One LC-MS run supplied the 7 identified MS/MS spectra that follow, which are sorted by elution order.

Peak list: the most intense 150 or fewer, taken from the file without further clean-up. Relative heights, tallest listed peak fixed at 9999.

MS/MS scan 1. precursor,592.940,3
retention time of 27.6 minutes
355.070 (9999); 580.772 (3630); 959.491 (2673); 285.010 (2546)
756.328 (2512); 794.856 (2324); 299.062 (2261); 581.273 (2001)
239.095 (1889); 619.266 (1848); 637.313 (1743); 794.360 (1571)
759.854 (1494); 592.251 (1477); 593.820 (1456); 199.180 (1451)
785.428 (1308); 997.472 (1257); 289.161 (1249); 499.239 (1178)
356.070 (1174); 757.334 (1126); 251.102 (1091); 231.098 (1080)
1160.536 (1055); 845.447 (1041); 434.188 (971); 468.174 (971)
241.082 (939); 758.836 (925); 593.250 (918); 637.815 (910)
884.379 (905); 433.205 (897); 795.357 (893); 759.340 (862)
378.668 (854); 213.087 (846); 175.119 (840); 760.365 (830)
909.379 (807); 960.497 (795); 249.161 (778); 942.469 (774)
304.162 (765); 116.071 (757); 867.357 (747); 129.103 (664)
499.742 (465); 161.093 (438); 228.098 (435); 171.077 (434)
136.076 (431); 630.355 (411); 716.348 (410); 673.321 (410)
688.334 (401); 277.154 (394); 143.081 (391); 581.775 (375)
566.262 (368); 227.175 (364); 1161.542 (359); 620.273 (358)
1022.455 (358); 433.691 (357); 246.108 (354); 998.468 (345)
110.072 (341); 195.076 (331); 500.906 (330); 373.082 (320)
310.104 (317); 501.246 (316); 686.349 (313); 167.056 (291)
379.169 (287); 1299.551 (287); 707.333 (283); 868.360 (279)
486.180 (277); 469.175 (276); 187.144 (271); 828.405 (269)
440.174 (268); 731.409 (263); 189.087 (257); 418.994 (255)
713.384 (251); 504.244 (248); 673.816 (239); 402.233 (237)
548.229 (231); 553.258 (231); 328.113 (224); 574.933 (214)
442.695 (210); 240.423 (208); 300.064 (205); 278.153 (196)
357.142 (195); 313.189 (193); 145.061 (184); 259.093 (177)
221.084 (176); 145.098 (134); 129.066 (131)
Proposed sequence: EQ(+0.98)SGTIYLQHADEER - 0.99
PTMs: deamidation on Q2
Elemental formula: C74H113N21O30
Share of listed intensity explained: 35%
Bond coverage: 12 of 14
Order not fixed by the main ion series: E1-Q2, G4-T5
Explained peaks:
110.072	Imm-H
136.076	Imm-Y
175.119	y1
228.098	internal SGT-H2O
231.098	a2
241.082	b2-H2O
246.108	internal SGT
259.093	b2
304.162	y2
328.113	b3-H2O
378.668	y6^2
379.169	y6^2 13C
433.205	y3
433.691	y7-H2O^2
434.188	y7-NH3^2
442.695	y7^2
486.180	b5-H2O
499.239	y8^2
499.742	y8^2 13C
548.229	y4
580.772	y9^2
581.273	y9^2 13C
581.775	y9^2 13C2
619.266	y5
620.273	y5 13C
637.313	y10^2
637.815	y10^2 13C
716.348	y12^2
756.328	y6
757.334	y6 13C
867.357	y7-NH3
868.360	y7-NH3 13C
884.379	y7
997.472	y8
998.468	y8 13C
1160.536	y9
1161.542	y9 13C

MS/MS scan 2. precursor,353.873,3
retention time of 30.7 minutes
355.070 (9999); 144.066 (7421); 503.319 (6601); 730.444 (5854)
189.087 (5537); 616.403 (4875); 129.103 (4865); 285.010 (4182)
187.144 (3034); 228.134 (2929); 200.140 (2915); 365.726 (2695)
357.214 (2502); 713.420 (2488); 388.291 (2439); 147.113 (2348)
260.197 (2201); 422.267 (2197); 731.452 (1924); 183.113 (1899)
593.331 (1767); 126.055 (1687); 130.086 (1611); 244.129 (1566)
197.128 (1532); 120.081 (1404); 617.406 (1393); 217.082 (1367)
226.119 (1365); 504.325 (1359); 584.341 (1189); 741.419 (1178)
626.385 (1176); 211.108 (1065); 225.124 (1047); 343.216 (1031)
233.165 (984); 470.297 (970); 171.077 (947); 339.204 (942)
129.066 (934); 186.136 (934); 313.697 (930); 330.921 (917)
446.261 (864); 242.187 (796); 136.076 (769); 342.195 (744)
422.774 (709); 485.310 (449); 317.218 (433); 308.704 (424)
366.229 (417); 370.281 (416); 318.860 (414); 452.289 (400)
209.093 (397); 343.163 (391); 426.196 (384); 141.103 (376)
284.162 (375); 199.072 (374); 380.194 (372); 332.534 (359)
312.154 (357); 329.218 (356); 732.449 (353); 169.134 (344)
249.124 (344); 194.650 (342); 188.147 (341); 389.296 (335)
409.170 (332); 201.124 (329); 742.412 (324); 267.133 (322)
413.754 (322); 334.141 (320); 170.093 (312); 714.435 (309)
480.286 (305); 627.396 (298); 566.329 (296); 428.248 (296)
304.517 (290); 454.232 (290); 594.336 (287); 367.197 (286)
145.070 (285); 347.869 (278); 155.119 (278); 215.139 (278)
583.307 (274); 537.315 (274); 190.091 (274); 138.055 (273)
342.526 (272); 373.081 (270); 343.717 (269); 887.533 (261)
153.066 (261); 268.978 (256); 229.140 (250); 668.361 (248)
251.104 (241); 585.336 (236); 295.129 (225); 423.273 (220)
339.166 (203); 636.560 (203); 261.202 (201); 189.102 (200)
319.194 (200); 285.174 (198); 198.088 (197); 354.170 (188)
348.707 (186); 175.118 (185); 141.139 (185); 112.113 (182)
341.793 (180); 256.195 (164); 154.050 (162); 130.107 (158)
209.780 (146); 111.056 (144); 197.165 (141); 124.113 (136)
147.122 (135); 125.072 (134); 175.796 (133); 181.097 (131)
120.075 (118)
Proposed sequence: N(+0.98)TLNIDKLK - 0.99
PTMs: deamidation on N1
Elemental formula: C46H82N12O16
Share of listed intensity explained: 54%
Bond coverage: 7 of 8
Order not fixed by the main ion series: N1-T2
Explained peaks:
129.103	y1-H2O
130.086	y1-NH3
130.107	y1-H2O 13C
147.113	y1
186.136	y3-NH3^2
187.144	internal TL-CO
188.147	internal TL-CO 13C
189.087	a2
190.091	a2 13C
194.650	y3^2
197.128	internal TL-H2O
199.072	b2-H2O
200.140	internal LN-CO
215.139	internal TL
217.082	b2
228.134	internal LN
229.140	internal LN 13C
242.187	y2-H2O
244.129	internal DK
260.197	y2
261.202	y2 13C
308.704	y5^2
312.154	b3-H2O
343.163	internal NID
347.869	parent-H2O^3
357.214	y6-NH3^2
365.726	y6^2
366.229	y6^2 13C
370.281	y3-H2O
388.291	y3
389.296	y3 13C
413.754	y7-NH3^2
422.267	y7^2
426.196	b4-H2O
470.297	internal IDKL
485.310	y4-H2O
503.319	y4
504.325	y4 13C
616.403	y5
617.406	y5 13C
713.420	y6-NH3
730.444	y6
731.452	y6 13C
732.449	y6 13C2

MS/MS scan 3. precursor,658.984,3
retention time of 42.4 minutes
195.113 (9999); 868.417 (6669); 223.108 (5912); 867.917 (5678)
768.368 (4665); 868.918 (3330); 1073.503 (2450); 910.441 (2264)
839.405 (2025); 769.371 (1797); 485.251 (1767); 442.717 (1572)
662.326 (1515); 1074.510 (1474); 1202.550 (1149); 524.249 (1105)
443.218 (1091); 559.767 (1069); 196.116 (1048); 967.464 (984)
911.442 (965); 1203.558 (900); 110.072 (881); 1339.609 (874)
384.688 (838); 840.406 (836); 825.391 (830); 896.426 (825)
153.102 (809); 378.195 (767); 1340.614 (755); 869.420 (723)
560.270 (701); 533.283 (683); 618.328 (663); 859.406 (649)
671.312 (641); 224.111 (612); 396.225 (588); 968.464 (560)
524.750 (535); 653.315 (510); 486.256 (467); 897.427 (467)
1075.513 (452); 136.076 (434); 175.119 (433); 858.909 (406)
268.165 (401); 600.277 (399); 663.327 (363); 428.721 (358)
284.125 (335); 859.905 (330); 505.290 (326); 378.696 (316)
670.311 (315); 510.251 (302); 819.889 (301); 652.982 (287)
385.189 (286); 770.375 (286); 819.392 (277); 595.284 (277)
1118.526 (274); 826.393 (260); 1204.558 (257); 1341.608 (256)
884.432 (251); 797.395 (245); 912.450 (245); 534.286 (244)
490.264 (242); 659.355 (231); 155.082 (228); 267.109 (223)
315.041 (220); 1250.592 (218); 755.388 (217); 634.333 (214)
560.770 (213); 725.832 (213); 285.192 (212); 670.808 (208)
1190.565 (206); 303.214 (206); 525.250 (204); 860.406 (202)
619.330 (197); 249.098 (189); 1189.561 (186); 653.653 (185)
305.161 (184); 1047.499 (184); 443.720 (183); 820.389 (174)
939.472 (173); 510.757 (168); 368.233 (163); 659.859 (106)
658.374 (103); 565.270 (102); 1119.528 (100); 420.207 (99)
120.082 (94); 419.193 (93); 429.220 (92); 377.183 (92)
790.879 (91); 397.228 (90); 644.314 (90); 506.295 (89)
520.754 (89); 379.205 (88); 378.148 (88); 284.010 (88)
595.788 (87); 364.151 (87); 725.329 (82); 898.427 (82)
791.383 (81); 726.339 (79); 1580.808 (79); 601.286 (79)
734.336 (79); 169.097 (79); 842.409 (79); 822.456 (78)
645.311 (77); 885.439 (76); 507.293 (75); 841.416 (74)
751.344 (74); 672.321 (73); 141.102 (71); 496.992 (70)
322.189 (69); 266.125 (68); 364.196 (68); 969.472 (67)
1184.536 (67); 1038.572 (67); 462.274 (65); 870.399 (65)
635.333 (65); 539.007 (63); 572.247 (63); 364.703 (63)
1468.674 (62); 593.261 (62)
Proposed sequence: (+42.01)-TPPGLQHEYAAPADYFR - 0.99
PTMs: acetylation on the N-terminus
Elemental formula: C91H127N23O27
Share of listed intensity explained: 89%
Bond coverage: 15 of 16
Order not fixed by the main ion series: T1-P2
Explained peaks:
110.072	Imm-H
120.082	Imm-F
136.076	Imm-Y
141.102	internal AP-CO
155.082	internal PG
169.097	internal AP
175.119	y1
195.113	internal PP
196.116	internal PP 13C
223.108	b2-H2O
224.111	b2-H2O 13C
249.098	internal HE-H2O
266.125	internal QH
267.109	internal HE
268.165	internal PGL
284.125	internal PAD
305.161	y2-NH3
322.189	y2
364.151	internal EYA
377.183	b4-H2O
378.195	b7-H2O^2
378.696	b7-H2O^2 13C
384.688	y6^2
385.189	y6^2 13C
396.225	internal PGLQ
397.228	internal PGLQ 13C
420.207	y7^2
442.717	b8-H2O^2
443.218	b8-H2O^2 13C
443.720	b8-H2O^2 13C2
485.251	y3
486.256	y3 13C
490.264	b5-H2O
524.249	b9-H2O^2
524.750	b9-H2O^2 13C
525.250	b9-H2O^2 13C2
533.283	internal PGLQH
534.286	internal PGLQH 13C
559.767	b10-H2O^2
560.270	b10-H2O^2 13C
560.770	b10-H2O^2 13C2
593.261	y10-NH3^2
595.284	b11-H2O^2
595.788	b11-H2O^2 13C
600.277	y4
618.328	b6-H2O
619.330	b6-H2O 13C
652.982	parent-H2O^3
653.315	parent-NH3^3
653.653	parent-NH3^3 13C
662.326	internal PGLQHE
663.327	internal PGLQHE 13C
670.311	y11^2
670.808	y11^2 13C
671.312	y5
672.321	y5 13C
725.329	y12-H2O^2
734.336	y12^2
751.344	y6-NH3
755.388	b7-H2O
768.368	y6
769.371	y6 13C
770.375	y6 13C2
790.879	y13^2
791.383	y13^2 13C
819.392	y14^2
819.889	y14^2 13C
820.389	y14^2 13C2
839.405	y7
840.406	y7 13C
841.416	y7 13C2
858.909	y15-H2O^2
859.406	y15-NH3^2
859.905	y15-NH3^2 13C
860.406	y15-NH3^2 13C2
867.917	y15^2
868.417	y15^2 13C
868.918	y15^2 13C2
869.420	y15^2 13C3
884.432	b8-H2O
885.439	b8-H2O 13C
910.441	y8
911.442	y8 13C
912.450	y8 13C2
1047.499	b9-H2O
1073.503	y9
1074.510	y9 13C
1075.513	y9 13C2
1118.526	b10-H2O
1119.528	b10-H2O 13C
1184.536	y10-H2O
1189.561	b11-H2O
1190.565	b11-H2O 13C
1202.550	y10
1203.558	y10 13C
1204.558	y10 13C2
1339.609	y11
1340.614	y11 13C
1341.608	y11 13C2

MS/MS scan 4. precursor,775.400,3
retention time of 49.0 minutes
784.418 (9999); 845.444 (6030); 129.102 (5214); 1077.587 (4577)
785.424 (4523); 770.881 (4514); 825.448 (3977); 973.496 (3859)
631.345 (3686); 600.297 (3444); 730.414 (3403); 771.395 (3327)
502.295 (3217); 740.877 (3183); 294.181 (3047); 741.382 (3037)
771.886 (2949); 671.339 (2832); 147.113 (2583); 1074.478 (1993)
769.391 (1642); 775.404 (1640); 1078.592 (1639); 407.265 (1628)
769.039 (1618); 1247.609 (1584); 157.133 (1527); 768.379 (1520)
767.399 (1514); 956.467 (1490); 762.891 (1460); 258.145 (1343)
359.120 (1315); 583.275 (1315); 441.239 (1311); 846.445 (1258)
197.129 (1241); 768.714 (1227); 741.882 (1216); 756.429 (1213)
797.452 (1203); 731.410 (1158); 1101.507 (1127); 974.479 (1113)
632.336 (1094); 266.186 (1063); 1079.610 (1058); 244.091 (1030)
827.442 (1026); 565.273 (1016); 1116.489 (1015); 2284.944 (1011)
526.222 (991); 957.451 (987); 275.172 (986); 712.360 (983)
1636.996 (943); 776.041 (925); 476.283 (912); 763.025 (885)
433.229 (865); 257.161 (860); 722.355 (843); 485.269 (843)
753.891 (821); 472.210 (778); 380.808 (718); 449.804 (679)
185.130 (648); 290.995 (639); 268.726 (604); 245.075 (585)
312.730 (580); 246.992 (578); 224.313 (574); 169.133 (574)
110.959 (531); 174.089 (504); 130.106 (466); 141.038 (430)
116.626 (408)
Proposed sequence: ALKDENLPPVIC(+57.02)Q(+0.98)DVENLQK - 0.99
PTMs: carbamidomethylation on C12 and deamidation on Q13
Elemental formula: C100H166N26O35S
Share of listed intensity explained: 60%
Bond coverage: 12 of 19
Order not fixed by the main ion series: A1-L2, K3-N6, P9-V10, I11-C12, N17-L18
Explained peaks:
129.102	y1-H2O
130.106	y1-H2O 13C
147.113	y1
157.133	a2
169.133	internal PV-CO
185.130	b2
197.129	internal PV
244.091	internal EN
245.075	internal DE
257.161	y2-H2O
258.145	y2-NH3
275.172	y2
294.181	internal PPV
359.120	internal DEN
407.265	internal LPPV
441.239	b8^2
485.269	y4-NH3
502.295	y4
631.345	y5
671.339	b6
722.355	y12^2
730.414	y6
756.429	a7
767.399	b7-NH3
769.391	parent-H2O^3
770.881	y13^2
775.404	parent^3
784.418	b7
785.424	b7 13C
827.442	y14^2
845.444	y7
846.445	y7 13C
956.467	y8-H2O
957.451	y8-NH3
974.479	y8
1077.587	b10
1078.592	b10 13C
1116.489	y9-H2O
1247.609	y10

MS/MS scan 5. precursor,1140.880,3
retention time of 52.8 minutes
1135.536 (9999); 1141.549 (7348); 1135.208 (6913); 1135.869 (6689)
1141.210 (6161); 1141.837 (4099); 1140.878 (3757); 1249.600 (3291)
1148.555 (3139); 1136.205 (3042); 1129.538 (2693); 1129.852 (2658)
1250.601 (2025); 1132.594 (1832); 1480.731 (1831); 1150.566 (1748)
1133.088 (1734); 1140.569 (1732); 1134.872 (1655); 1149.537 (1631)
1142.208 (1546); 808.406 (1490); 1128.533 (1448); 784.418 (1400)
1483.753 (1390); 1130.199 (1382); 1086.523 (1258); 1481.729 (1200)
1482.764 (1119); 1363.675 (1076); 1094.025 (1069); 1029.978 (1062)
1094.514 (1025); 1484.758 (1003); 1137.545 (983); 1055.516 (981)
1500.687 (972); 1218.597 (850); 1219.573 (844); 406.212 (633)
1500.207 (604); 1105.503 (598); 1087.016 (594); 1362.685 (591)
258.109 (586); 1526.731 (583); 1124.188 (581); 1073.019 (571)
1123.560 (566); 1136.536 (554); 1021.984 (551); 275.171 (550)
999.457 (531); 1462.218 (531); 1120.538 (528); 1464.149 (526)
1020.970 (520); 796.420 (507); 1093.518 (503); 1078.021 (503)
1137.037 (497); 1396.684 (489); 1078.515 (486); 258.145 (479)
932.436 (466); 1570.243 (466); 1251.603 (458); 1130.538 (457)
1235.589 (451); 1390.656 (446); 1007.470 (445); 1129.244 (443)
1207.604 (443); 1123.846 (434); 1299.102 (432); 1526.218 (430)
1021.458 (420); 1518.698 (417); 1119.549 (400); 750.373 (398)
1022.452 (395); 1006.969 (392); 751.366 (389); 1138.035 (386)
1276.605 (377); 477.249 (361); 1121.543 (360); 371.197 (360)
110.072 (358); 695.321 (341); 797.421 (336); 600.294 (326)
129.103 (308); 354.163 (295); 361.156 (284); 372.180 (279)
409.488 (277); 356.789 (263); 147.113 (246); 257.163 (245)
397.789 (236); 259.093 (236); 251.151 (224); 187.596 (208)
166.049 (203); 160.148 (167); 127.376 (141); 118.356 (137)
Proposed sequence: QQ(+0.98)IEELENHLATQANNSHITPQDLSMAMQK - 0.98
PTMs: deamidation on Q2
Elemental formula: C142H230N42O52S2
Share of listed intensity explained: 60%
Bond coverage: 15 of 29
Order not fixed by the main ion series: Q1-Q2, L6-N8, H9-L10, A11-S17, P21-D23, S25-M26
Explained peaks:
110.072	Imm-H
129.103	y1-H2O
147.113	y1
251.151	internal HL
257.163	y2-H2O
258.109	b2
258.145	y2-NH3
259.093	internal EE
275.171	y2
354.163	b3-NH3
371.197	b3
372.180	internal Q(+0.98)IE
406.212	y3
477.249	y4
695.321	y6
750.373	y13^2
808.406	y7
1020.970	b18-H2O^2
1021.458	b18-NH3^2
1029.978	b18^2
1078.021	b19-NH3^2
1078.515	b19-NH3^2 13C
1086.523	b19^2
1087.016	b19^2 13C
1093.518	y20^2
1094.025	y20^2 13C
1105.503	b9-NH3
1128.533	b20-NH3^2
1134.872	parent-H2O^3
1135.208	parent-NH3^3
1135.536	parent-NH3^3 13C
1135.869	parent-NH3^3 13C2
1136.205	parent-NH3^3 13C3
1140.878	parent^3
1141.210	parent^3 13C
1141.549	parent^3 13C2
1148.555	y10
1207.604	a10
1218.597	y22^2
1235.589	b10
1249.600	y11
1250.601	y11 13C
1251.603	y11 13C2
1362.685	y12
1363.675	b24^2
1390.656	b12-NH3
1396.684	y25^2
1518.698	b13-NH3

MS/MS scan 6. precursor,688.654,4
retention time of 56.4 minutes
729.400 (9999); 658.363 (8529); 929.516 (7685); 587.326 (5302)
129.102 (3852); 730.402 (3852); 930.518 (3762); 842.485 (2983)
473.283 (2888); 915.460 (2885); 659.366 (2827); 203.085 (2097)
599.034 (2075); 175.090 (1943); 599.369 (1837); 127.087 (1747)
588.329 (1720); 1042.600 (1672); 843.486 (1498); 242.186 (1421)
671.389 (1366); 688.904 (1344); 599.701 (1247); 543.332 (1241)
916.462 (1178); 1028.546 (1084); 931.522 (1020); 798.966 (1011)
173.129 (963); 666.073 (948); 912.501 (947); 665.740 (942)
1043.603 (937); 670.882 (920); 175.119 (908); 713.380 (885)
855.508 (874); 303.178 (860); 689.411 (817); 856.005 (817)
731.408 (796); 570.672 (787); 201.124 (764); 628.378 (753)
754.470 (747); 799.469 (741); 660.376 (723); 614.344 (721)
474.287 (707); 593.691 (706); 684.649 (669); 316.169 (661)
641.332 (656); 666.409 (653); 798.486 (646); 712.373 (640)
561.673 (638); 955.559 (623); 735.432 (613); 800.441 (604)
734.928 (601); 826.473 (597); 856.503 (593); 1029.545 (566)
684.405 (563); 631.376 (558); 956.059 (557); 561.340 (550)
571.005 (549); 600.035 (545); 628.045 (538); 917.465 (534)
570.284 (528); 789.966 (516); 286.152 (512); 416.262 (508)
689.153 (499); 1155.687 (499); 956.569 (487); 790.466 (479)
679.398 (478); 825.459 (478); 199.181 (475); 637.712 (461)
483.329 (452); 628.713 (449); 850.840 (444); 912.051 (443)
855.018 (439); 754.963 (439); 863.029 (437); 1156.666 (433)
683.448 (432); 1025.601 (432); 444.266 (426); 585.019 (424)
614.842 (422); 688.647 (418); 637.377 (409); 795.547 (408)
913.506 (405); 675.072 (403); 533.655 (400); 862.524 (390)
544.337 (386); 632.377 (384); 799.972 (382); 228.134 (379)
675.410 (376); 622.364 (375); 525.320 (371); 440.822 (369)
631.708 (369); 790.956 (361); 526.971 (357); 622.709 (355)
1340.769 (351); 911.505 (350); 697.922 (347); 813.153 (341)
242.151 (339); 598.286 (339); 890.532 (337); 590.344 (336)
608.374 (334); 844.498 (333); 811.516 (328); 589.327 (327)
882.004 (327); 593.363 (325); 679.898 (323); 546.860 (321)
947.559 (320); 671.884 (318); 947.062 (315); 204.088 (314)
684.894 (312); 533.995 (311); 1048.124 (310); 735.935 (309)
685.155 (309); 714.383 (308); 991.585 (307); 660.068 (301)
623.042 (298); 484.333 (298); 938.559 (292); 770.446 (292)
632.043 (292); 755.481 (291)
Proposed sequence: AMLKVQEDIKALKQLLSLAANGIQR - 0.99
PTMs: none
Elemental formula: C121H215N35O35S
Share of listed intensity explained: 69%
Bond coverage: 23 of 24
Order not fixed by the main ion series: A1-M2
Explained peaks:
173.129	internal LS-CO
175.090	a2
175.119	y1
201.124	internal LS
203.085	b2
204.088	b2 13C
228.134	internal VQ
242.151	internal QL
242.186	internal LK
286.152	y2-NH3
303.178	y2
316.169	b3
416.262	y3
444.266	b4
473.283	y4
474.287	y4 13C
483.329	internal LKQL
484.333	internal LKQL 13C
525.320	b5-H2O
543.332	b5
544.337	b5 13C
570.672	b15^3
571.005	b15^3 13C
587.326	y5
588.329	y5 13C
589.327	y5 13C2
614.344	b11^2
614.842	b11^2 13C
637.377	b17^3
637.712	b17^3 13C
641.332	y6-NH3
658.363	y6
659.366	y6 13C
670.882	b12^2
671.389	b6
675.072	b18^3
675.410	b18^3 13C
712.373	y7-NH3
729.400	y7
730.402	y7 13C
731.408	y7 13C2
734.928	b13^2
735.432	b13^2 13C
735.935	b13^2 13C2
798.486	y15^2
798.966	b14^2
799.469	b14^2 13C
799.972	b14^2 13C2
800.441	b7
825.459	y8-NH3
842.485	y8
843.486	y8 13C
855.508	b15^2
856.005	b15^2 13C
856.503	b15^2 13C2
862.524	y16^2
863.029	y16^2 13C
911.505	y9-H2O
912.051	b16^2
915.460	b8
916.462	b8 13C
917.465	b8 13C2
929.516	y9
930.518	y9 13C
931.522	y9 13C2
955.559	b17^2
956.059	b17^2 13C
956.569	b17^2 13C2
1028.546	b9
1029.545	b9 13C
1042.600	y10
1043.603	y10 13C
1155.687	y11
1340.769	b12

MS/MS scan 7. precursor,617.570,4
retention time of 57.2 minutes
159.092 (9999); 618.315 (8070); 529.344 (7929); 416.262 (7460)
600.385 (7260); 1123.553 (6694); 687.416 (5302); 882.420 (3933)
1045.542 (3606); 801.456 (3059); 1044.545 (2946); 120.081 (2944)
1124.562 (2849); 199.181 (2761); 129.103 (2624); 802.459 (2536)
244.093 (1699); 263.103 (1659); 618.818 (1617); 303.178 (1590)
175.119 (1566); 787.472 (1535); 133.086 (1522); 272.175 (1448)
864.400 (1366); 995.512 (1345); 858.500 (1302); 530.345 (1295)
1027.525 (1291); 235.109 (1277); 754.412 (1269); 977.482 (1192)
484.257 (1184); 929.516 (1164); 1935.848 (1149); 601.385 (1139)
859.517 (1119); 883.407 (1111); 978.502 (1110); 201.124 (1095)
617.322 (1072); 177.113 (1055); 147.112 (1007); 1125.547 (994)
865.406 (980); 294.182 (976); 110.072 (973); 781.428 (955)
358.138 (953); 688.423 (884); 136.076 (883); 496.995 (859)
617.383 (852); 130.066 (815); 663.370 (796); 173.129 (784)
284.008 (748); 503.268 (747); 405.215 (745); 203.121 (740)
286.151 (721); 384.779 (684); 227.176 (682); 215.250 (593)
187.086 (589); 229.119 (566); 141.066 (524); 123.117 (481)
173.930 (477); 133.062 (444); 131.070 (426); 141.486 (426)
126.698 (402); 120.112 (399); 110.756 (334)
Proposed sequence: ILNAHMDSLQWIDQNSALLQR with an M+1 precursor - 0.90
PTMs: none
Elemental formula: C107H172N32O33S
Share of listed intensity explained: 63%
Bond coverage: 12 of 20
Order not fixed by the main ion series: N3-S8, L9-Q10, W11-I12
Explained peaks:
110.072	Imm-H
159.092	Imm-W
173.129	internal SL-CO
175.119	y1
199.181	a2
201.124	internal SL
227.176	b2
229.119	internal ID
244.093	internal DQ
286.151	y2-NH3
303.178	y2
358.138	internal DQN
416.262	y3
529.344	y4
530.345	y4 13C
600.385	y5
601.385	y5 13C
617.322	parent^4
687.416	y6
688.423	y6 13C
801.456	y7
802.459	y7 13C
864.400	b8-H2O
865.406	b8-H2O 13C
882.420	b8
929.516	y8
977.482	b9-H2O
1027.525	y9-NH3
1044.545	y9
1045.542	y9 13C
1123.553	b10
1124.562	b10 13C

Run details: The specimen is from Homo sapiens. Enzymatic digestion was performed using trypsin. MS/MS fragmentation: HCD.